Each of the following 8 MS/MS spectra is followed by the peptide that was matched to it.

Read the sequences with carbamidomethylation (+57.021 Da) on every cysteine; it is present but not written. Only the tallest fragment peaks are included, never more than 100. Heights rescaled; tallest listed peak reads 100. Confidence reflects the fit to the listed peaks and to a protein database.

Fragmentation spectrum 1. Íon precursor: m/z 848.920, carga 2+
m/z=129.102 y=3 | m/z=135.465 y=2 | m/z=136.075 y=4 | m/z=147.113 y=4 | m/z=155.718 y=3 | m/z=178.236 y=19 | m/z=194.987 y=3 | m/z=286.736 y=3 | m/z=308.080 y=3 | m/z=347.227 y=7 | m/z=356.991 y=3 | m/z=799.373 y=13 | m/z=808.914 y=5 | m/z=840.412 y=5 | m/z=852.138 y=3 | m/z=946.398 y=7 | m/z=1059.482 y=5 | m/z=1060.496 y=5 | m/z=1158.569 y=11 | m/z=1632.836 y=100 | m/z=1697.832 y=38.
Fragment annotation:
y1	147.113
y3	347.227
b7	799.373
b8	946.398
b9	1059.482
y1-H2O	129.102
p-NH3 2+	840.412
Imm-Y	136.075
ID: RNVEGQDM(ox)LYQSLK
Confidence: 90%
PTMs: oxidation on M8
Chemical formula: C71H117N21O25S
Explained intensity: 19%
Bonds covered: 5 of 13
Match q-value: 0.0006
Neutral mass: 1695.825 Da

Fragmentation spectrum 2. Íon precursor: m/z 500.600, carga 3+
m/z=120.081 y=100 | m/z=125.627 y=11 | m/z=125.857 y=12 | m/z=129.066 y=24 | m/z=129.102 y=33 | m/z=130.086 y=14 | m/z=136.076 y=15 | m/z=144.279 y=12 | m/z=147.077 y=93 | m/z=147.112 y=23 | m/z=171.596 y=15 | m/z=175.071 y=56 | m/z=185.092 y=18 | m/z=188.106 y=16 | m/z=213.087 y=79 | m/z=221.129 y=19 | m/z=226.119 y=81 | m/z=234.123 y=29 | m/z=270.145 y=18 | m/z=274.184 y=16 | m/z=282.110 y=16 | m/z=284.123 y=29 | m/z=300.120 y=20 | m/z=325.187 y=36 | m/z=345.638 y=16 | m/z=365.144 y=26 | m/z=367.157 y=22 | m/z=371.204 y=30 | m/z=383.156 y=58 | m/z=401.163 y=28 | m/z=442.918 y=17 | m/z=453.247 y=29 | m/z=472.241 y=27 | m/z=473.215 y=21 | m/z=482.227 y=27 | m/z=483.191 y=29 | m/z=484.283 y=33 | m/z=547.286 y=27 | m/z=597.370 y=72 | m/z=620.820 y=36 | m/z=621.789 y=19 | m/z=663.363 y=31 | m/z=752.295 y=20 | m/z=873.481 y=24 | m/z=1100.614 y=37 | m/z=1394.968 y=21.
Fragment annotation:
y1	147.112
y3	371.204
y4	484.283
y5	597.370
y7	873.481
y9	1100.614
y11 2+	663.363
b2	175.071
y1-H2O	129.102
y1-NH3	130.086
b4-NH3	383.156
b5-NH3	482.227
a2	147.077
internal-SP	185.092
internal-PQ	226.119
internal-PQV	325.187
internal-PQVQ	453.247
Imm-F	120.081
ID: SSPQVQFELLHSK
Confidence: 99%
PTMs: none
Chemical formula: C67H106N18O21
Explained intensity: 55%
Bonds covered: 7 of 12
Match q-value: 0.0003
Neutral mass: 1498.778 Da

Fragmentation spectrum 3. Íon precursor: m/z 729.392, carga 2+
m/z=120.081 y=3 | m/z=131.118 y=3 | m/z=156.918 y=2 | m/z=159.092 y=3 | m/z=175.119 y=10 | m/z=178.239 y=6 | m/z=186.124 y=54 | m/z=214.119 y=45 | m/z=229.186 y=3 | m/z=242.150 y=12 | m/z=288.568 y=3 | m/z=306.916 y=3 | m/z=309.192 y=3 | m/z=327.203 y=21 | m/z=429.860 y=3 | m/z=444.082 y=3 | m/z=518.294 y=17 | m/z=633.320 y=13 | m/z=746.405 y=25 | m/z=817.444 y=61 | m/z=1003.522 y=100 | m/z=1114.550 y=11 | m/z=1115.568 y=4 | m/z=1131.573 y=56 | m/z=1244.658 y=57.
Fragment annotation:
y1	175.119
y4	518.294
y5	633.320
y6	746.405
y7	817.444
y8	1003.522
y9	1131.573
y10	1244.658
b2	214.119
b3	327.203
y9-NH3	1114.550
b3-H2O	309.192
a2	186.124
internal-LQ	242.150
Imm-W	159.092
ID: NVLQWAIDLTER
Confidence: 99%
PTMs: none
Chemical formula: C65H104N18O20
Explained intensity: 94%
Bonds covered: 8 of 11
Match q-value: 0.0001
Neutral mass: 1456.769 Da

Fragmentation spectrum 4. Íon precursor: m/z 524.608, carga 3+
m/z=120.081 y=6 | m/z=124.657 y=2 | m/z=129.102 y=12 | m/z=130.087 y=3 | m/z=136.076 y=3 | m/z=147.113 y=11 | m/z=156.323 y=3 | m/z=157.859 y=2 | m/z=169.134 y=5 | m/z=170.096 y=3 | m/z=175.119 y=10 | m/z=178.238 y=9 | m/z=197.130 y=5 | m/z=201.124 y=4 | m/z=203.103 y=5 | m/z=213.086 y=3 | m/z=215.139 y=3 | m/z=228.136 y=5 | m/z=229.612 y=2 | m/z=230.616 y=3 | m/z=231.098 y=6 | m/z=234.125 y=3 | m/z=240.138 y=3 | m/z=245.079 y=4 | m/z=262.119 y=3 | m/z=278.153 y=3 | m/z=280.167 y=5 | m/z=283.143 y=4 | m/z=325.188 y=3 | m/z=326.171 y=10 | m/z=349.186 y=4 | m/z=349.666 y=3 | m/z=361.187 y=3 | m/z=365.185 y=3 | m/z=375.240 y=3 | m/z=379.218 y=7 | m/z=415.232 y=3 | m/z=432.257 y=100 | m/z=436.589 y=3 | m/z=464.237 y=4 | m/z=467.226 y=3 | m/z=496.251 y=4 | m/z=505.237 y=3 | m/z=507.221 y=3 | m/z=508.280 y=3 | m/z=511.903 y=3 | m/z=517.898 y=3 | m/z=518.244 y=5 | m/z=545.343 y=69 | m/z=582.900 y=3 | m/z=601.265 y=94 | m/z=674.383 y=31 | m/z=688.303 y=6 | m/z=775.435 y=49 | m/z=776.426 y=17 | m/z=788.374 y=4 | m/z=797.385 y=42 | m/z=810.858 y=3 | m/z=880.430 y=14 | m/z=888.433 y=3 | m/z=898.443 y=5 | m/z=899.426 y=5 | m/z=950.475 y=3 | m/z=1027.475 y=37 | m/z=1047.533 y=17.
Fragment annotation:
y1	175.119
y3	375.240
y4	432.257
y5	545.343
y6	674.383
y7	775.435
b5	601.265
b6 2+	349.666
b7	797.385
b8	898.443
b9	1027.475
y4-NH3	415.232
y7-H2O 2+	379.218
b8-H2O	880.430
b9-H2O 2+	505.237
internal-PV-CO	169.134
internal-PV	197.130
internal-VT	201.124
internal-TE-CO	203.103
internal-PD	213.086
internal-TE	231.098
internal-DE	245.079
ID: KPDEMPVTELGSIR
Confidence: 99%
PTMs: none
Chemical formula: C67H114N18O23S
Explained intensity: 71%
Bonds covered: 8 of 13
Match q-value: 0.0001
Neutral mass: 1570.802 Da

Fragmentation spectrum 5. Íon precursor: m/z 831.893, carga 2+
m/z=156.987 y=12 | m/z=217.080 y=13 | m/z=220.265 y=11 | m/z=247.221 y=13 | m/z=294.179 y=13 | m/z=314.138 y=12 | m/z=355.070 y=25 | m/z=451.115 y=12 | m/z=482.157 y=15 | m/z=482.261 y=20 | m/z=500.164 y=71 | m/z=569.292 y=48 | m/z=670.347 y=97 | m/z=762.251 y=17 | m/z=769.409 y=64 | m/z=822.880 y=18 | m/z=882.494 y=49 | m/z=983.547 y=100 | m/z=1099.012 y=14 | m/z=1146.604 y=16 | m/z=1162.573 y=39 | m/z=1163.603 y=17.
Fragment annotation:
y2	294.179
y4	482.261
y5	569.292
y6	670.347
y7	769.409
y8	882.494
y9	983.547
y10	1146.604
b5-NH3	500.164
ID: QDGDTYTLVTSSTFK
Confidence: 99%
PTMs: none
Chemical formula: C72H111N17O28
Explained intensity: 69%
Bonds covered: 8 of 14
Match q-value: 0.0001
Neutral mass: 1661.771 Da

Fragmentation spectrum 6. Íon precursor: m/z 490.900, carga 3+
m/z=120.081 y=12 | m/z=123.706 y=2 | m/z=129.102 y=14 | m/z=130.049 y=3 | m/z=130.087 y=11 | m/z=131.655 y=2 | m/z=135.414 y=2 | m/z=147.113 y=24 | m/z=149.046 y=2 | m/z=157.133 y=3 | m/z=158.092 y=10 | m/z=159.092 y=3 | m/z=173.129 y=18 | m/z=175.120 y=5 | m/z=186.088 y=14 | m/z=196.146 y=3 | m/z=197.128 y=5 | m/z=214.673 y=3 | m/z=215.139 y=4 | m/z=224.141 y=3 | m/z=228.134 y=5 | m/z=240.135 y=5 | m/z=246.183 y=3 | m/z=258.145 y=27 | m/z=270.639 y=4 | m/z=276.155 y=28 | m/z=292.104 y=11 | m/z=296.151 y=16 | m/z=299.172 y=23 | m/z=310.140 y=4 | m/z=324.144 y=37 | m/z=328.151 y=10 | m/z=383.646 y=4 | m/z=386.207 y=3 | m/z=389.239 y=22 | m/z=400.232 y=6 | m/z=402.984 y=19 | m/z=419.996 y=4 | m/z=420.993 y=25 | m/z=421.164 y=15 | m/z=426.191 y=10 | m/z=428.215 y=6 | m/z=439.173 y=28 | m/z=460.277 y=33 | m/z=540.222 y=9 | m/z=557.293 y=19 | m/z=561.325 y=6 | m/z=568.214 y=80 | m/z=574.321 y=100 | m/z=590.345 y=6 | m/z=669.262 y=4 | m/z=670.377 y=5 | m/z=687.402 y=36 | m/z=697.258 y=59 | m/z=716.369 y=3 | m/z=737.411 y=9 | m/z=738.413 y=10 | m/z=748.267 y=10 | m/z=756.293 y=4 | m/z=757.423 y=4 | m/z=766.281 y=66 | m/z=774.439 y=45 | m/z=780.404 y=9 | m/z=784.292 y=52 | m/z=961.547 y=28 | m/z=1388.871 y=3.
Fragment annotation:
y1	147.113
y2	276.155
y3	389.239
y4	460.277
y5	574.321
y6	687.402
y7	774.439
b2	324.144
b3	439.173
b4	568.214
b5	697.258
b6	784.292
y1-H2O	129.102
y1-NH3	130.087
y2-H2O	258.145
y5-NH3	557.293
y6-NH3	670.377
b3-H2O	421.164
b6-H2O	766.281
b6-H2O 2+	383.646
a2	296.151
a4	540.222
a5	669.262
a6	756.293
internal-NA-CO	158.092
internal-NA	186.088
internal-LN	228.134
internal-LNA	299.172
internal-SLNA	386.207
internal-NALE	428.215
Imm-W	159.092
ID: HWDEESLNALEK
Confidence: 99%
PTMs: none
Chemical formula: C64H95N17O23
Explained intensity: 76%
Bonds covered: 10 of 11
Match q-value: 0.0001
Neutral mass: 1469.678 Da

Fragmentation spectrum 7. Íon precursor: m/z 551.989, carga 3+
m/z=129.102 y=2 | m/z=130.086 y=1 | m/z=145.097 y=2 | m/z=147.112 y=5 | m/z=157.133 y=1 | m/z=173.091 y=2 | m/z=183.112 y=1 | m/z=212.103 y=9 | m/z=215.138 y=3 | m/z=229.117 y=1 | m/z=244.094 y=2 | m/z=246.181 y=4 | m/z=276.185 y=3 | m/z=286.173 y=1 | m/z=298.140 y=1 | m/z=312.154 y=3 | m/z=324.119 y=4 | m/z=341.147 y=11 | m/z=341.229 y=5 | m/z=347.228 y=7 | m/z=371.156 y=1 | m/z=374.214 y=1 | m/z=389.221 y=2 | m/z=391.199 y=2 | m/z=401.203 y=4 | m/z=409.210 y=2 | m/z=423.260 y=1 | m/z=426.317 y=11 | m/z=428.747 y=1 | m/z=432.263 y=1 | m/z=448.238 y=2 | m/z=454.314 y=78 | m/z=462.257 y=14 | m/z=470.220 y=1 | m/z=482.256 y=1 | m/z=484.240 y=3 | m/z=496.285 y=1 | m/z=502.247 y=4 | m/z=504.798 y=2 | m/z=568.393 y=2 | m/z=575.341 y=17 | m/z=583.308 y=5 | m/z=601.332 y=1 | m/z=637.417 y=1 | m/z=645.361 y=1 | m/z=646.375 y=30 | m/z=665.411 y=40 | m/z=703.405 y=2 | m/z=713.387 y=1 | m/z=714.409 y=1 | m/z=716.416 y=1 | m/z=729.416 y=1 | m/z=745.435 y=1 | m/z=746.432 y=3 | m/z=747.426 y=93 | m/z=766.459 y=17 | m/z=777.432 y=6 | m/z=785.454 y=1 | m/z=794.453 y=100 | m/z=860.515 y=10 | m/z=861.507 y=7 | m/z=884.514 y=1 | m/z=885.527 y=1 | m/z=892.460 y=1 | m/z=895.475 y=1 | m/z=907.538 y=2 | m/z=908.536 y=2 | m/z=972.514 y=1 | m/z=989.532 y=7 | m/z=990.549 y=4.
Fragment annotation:
y1	147.112
y2	246.181
y3	347.228
y4	462.257
y5	575.341
y6	646.375
y7	747.426
y7 2+	374.214
y8	860.515
b3	341.229
b4	454.314
b5 2+	276.185
b6	665.411
b7	794.453
b8	907.538
b9 2+	504.798
y1-H2O	129.102
y1-NH3	130.086
y7-H2O	729.416
b7-NH3	777.432
b7-NH3 2+	389.221
b9-NH3 2+	496.285
b12-H2O 2+	645.361
a4	426.317
a6	637.417
a7	766.459
internal-TA-CO	145.097
internal-TA	173.091
internal-PN	212.103
internal-IT	215.138
internal-ID	229.117
internal-NE	244.094
internal-PNE	341.147
internal-TAID	401.203
b8 isotope	908.536
ID: RALLPNEITAIDTVK
Confidence: 99%
PTMs: none
Chemical formula: C73H128N20O23
Explained intensity: 87%
Bonds covered: 12 of 14
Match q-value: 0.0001
Neutral mass: 1652.945 Da

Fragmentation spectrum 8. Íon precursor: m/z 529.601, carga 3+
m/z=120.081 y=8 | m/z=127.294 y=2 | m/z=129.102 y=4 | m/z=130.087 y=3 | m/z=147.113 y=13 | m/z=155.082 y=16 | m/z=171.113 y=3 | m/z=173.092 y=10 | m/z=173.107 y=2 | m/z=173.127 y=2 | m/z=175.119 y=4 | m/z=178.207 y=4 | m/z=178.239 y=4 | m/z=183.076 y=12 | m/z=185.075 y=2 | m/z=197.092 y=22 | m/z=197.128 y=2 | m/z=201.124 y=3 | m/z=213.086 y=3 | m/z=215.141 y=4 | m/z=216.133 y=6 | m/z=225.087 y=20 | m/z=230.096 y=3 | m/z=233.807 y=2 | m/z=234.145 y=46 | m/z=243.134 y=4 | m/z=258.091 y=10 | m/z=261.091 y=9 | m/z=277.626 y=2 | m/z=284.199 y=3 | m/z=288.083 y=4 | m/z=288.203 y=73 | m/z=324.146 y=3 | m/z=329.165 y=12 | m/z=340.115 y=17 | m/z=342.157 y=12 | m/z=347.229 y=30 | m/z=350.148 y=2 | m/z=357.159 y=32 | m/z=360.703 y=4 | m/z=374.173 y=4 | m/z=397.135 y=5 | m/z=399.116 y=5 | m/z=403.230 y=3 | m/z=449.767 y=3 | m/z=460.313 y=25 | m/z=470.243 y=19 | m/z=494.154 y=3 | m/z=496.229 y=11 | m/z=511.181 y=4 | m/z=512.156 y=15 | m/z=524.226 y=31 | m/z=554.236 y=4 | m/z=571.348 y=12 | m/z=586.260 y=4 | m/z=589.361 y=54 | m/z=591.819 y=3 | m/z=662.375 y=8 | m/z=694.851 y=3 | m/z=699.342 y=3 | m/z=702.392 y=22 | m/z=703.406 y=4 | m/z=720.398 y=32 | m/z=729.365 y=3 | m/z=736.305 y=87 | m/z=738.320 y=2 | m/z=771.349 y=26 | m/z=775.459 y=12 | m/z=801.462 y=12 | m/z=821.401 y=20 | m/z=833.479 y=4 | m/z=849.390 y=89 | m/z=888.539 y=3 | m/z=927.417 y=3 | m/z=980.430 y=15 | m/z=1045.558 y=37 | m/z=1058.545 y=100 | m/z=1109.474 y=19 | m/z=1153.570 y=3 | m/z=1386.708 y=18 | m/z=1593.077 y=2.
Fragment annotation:
y1	147.113
y2	234.145
y3	347.229
y4	460.313
y5	589.361
y6	720.398
y6 2+	360.703
y7	833.479
y9	1045.558
y10 2+	591.819
y12	1386.708
y1-H2O	129.102
y1-NH3	130.087
y2-H2O	216.133
y5-H2O	571.348
y6-H2O	702.392
b2-H2O	183.076
b5-H2O	524.226
b7-H2O	736.305
b8-H2O	849.390
b9-H2O	980.430
b10-H2O	1109.474
a2	173.092
internal-IS-CO	173.127
internal-IS	201.124
internal-PD	213.086
internal-EI-CO	215.141
internal-EI	243.134
internal-ME	261.091
internal-GFH	342.157
internal-HPD	350.148
internal-IME	374.173
internal-PDIMEI	699.342
Imm-F	120.081
ID: EAGFHPDIMEIISK
Confidence: 99%
PTMs: none
Chemical formula: C71H111N17O22S
Explained intensity: 55%
Bonds covered: 10 of 13
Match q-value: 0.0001
Neutral mass: 1585.781 Da

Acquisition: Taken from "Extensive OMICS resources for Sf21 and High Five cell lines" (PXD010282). Organisms in this study: Spodoptera frugiperda and Trichoplusia ni. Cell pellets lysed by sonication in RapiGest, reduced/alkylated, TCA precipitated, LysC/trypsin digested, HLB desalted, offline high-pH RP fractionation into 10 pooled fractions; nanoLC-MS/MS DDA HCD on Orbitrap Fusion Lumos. The peptides come from proteins digested with trypsin. Peaks come from MaxQuant's processed lists, in which most multiply charged fragments are given as 1+.